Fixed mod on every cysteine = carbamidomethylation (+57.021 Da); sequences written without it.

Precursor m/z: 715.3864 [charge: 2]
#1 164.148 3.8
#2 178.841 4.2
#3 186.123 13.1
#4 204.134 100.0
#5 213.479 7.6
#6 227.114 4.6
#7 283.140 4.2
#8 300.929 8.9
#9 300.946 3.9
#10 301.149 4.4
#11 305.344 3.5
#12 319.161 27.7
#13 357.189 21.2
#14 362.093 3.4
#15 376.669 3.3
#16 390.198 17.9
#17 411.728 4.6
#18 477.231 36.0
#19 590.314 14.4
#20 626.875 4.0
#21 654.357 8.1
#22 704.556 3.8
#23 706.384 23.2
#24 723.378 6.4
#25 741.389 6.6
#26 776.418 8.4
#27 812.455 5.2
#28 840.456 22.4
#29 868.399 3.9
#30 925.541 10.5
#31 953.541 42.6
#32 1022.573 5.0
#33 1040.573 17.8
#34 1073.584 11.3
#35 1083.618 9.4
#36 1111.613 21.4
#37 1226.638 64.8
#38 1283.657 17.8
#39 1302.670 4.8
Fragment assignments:
* 186.123 = y2-H2O
* 204.134 = y2
* 301.149 = y3-H2O
* 319.161 = y3
* 357.189 = b3
* 390.198 = y4
* 411.728 = b8-H2O²⁺
* 477.231 = y5
* 590.314 = y6
* 654.357 = b6
* 706.384 = precursor-H2O²⁺
* 723.378 = b7-H2O
* 741.389 = b7
* 776.418 = y8
* 840.456 = b8
* 925.541 = a9
* 953.541 = b9
* 1022.573 = b10-H2O
* 1040.573 = b10
* 1073.584 = y11
* 1083.618 = a11
* 1111.613 = b11
* 1226.638 = b12
* 1283.657 = b13
Peptide matches:
1. (ac)-ASRPTVSVLSADGK (confidence 0.99)
Modified residues: acetylation on the N-terminus; Calculated mass: 1428.7573 Da; Error: +0.7 ppm; Share of listed intensity explained: 88%; Cleavages seen: 9 of 13; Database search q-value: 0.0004; Measured neutral mass: 1428.758 Da

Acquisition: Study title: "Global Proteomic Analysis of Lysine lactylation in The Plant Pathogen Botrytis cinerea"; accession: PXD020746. Sample details: organism: Botrytis cinerea; strain: B05.10; material: mycelium; genotype: wild type; medium: YEPD; extract: anti-lactyllysine enriched tryptic peptides. Enzyme used for proteolysis: trypsin. Instrument: Q Exactive HF (fragmentation by HCD).